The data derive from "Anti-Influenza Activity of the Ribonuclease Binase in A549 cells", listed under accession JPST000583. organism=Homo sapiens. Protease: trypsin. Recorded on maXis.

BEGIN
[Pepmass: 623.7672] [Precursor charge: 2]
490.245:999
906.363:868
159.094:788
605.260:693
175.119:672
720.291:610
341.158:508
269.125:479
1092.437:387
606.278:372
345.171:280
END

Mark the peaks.
y1 (175.119), y3 (490.245), y4 (605.260), y5 (720.291), y6 (906.363), y7 (1092.437), b3 (341.158), immonium W (159.094)

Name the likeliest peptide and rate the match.
* GPWWDDWER - 99%